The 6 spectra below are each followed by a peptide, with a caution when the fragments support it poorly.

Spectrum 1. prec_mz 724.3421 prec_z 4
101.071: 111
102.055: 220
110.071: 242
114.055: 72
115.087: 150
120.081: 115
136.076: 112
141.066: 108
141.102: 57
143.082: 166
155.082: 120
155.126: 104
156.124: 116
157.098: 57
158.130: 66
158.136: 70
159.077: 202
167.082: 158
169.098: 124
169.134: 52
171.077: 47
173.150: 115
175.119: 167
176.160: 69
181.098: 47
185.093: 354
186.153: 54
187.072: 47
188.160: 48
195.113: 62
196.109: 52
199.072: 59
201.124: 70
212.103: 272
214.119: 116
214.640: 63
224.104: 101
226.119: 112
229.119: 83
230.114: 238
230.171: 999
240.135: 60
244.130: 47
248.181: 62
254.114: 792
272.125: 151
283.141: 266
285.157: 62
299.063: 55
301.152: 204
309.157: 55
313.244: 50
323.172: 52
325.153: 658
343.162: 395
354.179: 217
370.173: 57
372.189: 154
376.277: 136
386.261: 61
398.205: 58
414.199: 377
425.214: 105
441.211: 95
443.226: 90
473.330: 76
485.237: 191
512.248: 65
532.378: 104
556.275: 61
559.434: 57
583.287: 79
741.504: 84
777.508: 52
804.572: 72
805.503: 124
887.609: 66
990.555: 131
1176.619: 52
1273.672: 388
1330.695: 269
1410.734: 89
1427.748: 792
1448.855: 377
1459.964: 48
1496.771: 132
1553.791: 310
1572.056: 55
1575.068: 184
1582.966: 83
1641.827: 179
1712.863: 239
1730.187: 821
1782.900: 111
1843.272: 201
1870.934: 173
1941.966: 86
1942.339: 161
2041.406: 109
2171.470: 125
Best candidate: [Acetyl]-AASAAAASAAAASAASGS[Phospho]PGPGEGSAGGEK[TMT6plex]R
Assignment confidence: 0.85
Alternative assignments: [Acetyl]-AASAAAASAAAASAAS[Phospho]GSPGPGEGSAGGEK[TMT6plex]R - 0.05
These differ only in where the modification sits.
Interpreted peaks for the first candidate:
mz,ion
175.119,y1
532.378,y2
990.555,y8
1176.619,y10
1273.672,y11
1330.695,y12
1427.748,y13
114.055,b1
185.093,b2
272.125,b3
343.162,b4
414.199,b5
485.237,b6
556.275,b7
1496.771,y14-H3PO4
1553.791,y15-H3PO4
1782.900,y18-H3PO4
167.082,b2-H2O
254.114,b3-H2O
325.153,b4-H2O
157.098,a2
244.130,a3
212.103,internal-GPG
214.119,internal-AAA
230.114,internal-ASA
285.157,internal-AAAA
301.152,internal-ASAA
309.157,internal-PGPG
102.055,E immonium
230.171,cleaved tag

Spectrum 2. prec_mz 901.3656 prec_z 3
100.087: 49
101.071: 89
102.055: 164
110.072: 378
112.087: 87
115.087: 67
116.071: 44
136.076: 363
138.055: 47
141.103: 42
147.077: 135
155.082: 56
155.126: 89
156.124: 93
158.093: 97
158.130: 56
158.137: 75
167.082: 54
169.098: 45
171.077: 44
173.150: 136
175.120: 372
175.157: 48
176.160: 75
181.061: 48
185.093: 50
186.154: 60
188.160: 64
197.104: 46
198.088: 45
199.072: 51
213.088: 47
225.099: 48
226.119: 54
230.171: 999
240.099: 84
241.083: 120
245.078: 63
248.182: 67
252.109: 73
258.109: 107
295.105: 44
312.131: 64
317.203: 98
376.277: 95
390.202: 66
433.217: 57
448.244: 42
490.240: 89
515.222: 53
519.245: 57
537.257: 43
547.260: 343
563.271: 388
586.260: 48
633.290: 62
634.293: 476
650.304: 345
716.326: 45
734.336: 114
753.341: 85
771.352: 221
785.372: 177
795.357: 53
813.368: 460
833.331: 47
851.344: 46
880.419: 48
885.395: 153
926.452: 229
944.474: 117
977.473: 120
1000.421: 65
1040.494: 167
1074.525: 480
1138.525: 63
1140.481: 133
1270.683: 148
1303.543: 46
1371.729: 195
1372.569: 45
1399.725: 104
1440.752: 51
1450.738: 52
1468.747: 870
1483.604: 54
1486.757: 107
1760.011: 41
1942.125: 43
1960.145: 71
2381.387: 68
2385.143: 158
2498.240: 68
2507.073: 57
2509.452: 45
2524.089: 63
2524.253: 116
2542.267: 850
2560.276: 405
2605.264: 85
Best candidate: [TMT6plex]-SMDSYLNQS[Phospho]YGM[Oxidation]DNHSGGGGGSR
Assignment confidence: 0.75
Alternative assignments: [TMT6plex]-SMDSYLNQSY[Phospho]GM[Oxidation]DNHSGGGGGSR - 0.25
These differ only in where the modification sits.
Interpreted peaks for the first candidate:
mz,ion
175.120,y1
433.217,y5
490.240,y6
547.260,y7
634.293,y8
771.352,y9
885.395,y10
1000.421,y11
317.203,b1
448.244,b2
563.271,b3
650.304,b4
813.368,b5
926.452,b6
1040.494,b7
158.093,y1-NH3
753.341,y9-H2O
1140.481,y13-CH4SO
1303.543,y14-CH4SO
795.357,b5-H2O
785.372,a5
101.071,Q immonium
110.072,H immonium
112.087,R-NH3 immonium
136.076,Y immonium
230.171,cleaved tag

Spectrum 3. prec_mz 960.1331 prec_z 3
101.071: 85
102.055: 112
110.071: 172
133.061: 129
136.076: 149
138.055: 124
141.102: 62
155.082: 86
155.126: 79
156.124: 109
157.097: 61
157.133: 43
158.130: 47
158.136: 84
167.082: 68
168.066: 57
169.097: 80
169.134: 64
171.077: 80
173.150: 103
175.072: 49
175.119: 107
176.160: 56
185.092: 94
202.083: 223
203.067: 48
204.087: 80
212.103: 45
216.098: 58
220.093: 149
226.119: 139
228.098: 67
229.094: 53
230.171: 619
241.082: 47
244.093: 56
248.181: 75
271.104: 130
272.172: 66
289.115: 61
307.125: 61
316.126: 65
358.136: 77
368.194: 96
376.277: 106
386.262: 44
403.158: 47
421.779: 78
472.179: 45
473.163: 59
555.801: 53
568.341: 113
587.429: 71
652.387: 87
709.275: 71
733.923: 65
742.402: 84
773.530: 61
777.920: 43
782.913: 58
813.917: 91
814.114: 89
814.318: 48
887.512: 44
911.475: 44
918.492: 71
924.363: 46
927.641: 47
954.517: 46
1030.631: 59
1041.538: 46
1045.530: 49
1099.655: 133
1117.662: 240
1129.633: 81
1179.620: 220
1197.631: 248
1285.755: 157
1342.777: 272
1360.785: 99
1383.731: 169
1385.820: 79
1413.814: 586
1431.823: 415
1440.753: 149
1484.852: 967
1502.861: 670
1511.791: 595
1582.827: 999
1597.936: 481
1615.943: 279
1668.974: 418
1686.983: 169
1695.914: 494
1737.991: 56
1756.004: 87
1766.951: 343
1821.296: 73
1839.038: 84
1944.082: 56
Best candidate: [TMT6plex]-K[TMT6plex]SVS[Phospho]TSSPAGAAIASTSGASNNSSSN
Assignment confidence: 0.65
Alternative assignments: [TMT6plex]-K[TMT6plex]SVSTSS[Phospho]PAGAAIASTSGASNNSSSN - 0.10; [TMT6plex]-K[TMT6plex]SVSTSSPAGAAIAST[Phospho]SGASNNSSSN - 0.05
These differ only in where the modification sits.
Interpreted peaks for the first candidate:
mz,ion
133.061,y1
220.093,y2
307.125,y3
709.275,y7
924.363,y10
587.429,b1
773.530,b3
1383.731,b9
1440.753,b10
1511.791,b11
1582.827,b12
1695.914,b13
1766.951,b14
202.083,y2-H2O
203.067,y2-NH3
289.115,y3-H2O
421.779,b4-H3PO4^2
1030.631,b6-H3PO4
555.801,b6-H2O^2
1117.662,b7-H3PO4
1197.631,b7-H2O
1285.755,b9-H3PO4
1342.777,b10-H3PO4
1413.814,b11-H3PO4
1484.852,b12-H3PO4
782.913,b12-H2O^2
1597.936,b13-H3PO4
1668.974,b14-H3PO4
1756.004,b15-H3PO4
918.492,b15-H2O^2
1944.082,b17-H3PO4
1041.538,b18-NH3^2
141.102,internal-PA-CO
157.097,internal-SP-CO
167.082,internal-SP-H2O
169.097,internal-PA
175.072,internal-SS
185.092,internal-SP
216.098,internal-SGA
226.119,internal-PAG
229.094,internal-NN
316.126,internal-SNN
368.194,internal-PAGAA
403.158,internal-SNNS
230.171,cleaved tag

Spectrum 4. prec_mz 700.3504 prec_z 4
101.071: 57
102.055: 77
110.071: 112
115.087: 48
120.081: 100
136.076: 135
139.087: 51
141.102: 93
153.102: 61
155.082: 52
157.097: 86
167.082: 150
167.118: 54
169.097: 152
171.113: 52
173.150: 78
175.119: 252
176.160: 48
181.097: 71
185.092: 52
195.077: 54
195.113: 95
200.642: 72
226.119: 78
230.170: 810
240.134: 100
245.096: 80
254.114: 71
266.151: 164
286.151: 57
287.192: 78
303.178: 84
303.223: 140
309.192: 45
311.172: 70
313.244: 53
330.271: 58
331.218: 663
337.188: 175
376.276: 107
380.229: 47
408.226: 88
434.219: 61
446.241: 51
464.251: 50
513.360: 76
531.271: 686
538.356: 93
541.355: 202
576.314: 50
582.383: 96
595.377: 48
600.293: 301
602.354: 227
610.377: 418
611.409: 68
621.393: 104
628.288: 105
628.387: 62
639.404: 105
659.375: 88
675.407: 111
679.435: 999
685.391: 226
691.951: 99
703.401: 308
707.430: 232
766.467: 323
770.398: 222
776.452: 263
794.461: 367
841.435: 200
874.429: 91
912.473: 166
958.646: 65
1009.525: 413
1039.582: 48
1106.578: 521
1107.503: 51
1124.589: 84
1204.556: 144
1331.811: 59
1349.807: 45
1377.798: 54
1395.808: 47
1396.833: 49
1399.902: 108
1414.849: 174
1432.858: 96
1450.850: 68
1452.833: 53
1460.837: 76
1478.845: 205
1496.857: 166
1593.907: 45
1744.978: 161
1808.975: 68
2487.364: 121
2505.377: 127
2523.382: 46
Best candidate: [TMT6plex]-TPLSPS[Phospho]PM[Oxidation]K[TMT6plex]TPPAAAVS[Phospho]PMQR
Assignment confidence: 0.65
Alternative assignments: [TMT6plex]-TPLS[Phospho]PSPM[Oxidation]K[TMT6plex]TPPAAAVS[Phospho]PMQR - 0.35
These differ only in where the modification sits.
Interpreted peaks for the first candidate:
mz,ion
175.119,y1
303.178,y2
434.219,y3
531.271,y4
1107.503,y10
1204.556,y11
331.218,b1
541.355,b3
628.387,b4
286.151,y2-NH3
600.293,y5-H3PO4
770.398,y7-H3PO4
841.435,y8-H3PO4
912.473,y9-H3PO4
1009.525,y10-H3PO4
1106.578,y11-H3PO4
1808.975,y15-H3PO4
610.377,b4-H2O
707.430,b5-H2O
794.461,b6-H3PO4
874.429,b6-H2O
1395.808,b9-H3PO4
1496.857,b10-H3PO4
1593.907,b11-H3PO4
303.223,a1
513.360,a3
240.134,internal-PAA
266.151,internal-PPA
311.172,internal-PAAA
337.188,internal-PPAA
408.226,internal-PPAAA
602.354,internal-PM[Oxidation]K[TMT6plex]
703.401,internal-PM[Oxidation]K[TMT6plex]T
101.071,Q immonium
230.170,cleaved tag

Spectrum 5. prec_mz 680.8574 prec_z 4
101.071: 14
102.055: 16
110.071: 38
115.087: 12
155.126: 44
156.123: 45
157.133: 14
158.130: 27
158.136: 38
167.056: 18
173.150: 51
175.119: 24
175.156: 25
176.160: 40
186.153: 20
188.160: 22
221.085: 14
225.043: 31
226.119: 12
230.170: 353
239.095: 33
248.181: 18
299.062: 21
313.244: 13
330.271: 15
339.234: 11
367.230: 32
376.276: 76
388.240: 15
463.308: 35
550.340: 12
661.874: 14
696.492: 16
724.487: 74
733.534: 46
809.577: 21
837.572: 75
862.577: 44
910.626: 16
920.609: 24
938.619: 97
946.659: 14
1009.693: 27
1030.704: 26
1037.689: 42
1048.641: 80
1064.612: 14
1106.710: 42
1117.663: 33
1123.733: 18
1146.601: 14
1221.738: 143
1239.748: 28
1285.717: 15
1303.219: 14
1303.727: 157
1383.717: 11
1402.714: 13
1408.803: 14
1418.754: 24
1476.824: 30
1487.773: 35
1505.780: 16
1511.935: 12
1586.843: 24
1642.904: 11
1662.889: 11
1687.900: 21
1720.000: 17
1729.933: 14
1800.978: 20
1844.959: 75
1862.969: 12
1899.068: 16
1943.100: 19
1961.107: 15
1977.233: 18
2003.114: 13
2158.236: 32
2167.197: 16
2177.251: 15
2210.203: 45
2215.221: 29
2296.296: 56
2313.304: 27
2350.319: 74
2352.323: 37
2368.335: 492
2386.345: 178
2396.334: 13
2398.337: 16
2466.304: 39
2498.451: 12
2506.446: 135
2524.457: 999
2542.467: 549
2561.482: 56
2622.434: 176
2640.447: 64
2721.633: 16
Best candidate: [TMT6plex]-HK[TMT6plex]LTVS[Phospho]DGES[Phospho]GEEK[TMT6plex]K[TMT6plex]
Assignment confidence: 0.99
Alternative assignments: none in contention
Interpreted peaks:
mz,ion
376.276,y1
733.534,y2
862.577,y3
1048.641,y5
367.230,b1
724.487,b2
837.572,b3
938.619,b4
1037.689,b5
1505.780,b9
1117.663,y6-H3PO4
1303.727,y8-H3PO4
1418.754,y9-H3PO4
920.609,b4-H2O
1106.710,b6-H3PO4
1221.738,b7-H3PO4
1487.773,b9-H2O
339.234,a1
696.492,a2
809.577,a3
910.626,a4
1009.693,a5
102.055,E immonium
110.071,H immonium
230.170,cleaved tag

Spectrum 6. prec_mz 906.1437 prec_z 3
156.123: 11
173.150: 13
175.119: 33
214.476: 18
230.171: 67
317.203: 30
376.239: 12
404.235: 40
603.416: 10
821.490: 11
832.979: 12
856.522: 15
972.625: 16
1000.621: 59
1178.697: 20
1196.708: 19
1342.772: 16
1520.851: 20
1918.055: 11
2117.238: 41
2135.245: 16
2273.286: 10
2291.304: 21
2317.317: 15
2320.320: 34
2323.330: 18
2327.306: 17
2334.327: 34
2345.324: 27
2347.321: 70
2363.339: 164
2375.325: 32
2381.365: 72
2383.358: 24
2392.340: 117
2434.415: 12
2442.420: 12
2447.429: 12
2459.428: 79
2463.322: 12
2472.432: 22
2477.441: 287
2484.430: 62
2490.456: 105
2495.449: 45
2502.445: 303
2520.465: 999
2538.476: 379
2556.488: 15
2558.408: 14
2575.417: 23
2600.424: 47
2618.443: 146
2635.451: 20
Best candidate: [TMT6plex]-SSPAAK[TMT6plex]PGST[Phospho]PSRPSS[Phospho]AK[TMT6plex]R
Assignment confidence: 0.20
Alternative assignments: [TMT6plex]-SSPAAK[TMT6plex]PGSTPS[Phospho]RPSS[Phospho]AK[TMT6plex]R - 0.20; [TMT6plex]-SSPAAK[TMT6plex]PGST[Phospho]PSRPS[Phospho]SAK[TMT6plex]R - 0.15; [TMT6plex]-SSPAAK[TMT6plex]PGS[Phospho]TPSRPSS[Phospho]AK[TMT6plex]R - 0.15
These differ only in where the modification sits.
Interpreted peaks for the first candidate:
mz,ion
175.119,y1
603.416,y3
317.203,b1
404.235,b2
1000.621,b6
856.522,y6-H3PO4
1196.708,y9-H3PO4
832.979,b13-H3PO4^2
376.239,a2
972.625,a6
230.171,cleaved tag

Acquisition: Taxonomy: Homo sapiens. For digestion, trypsin was used. MS instrument: Q Exactive HF-X. These are deconvoluted peaks, so an ion of higher charge, the precursor included, can appear at its 1+ m/z.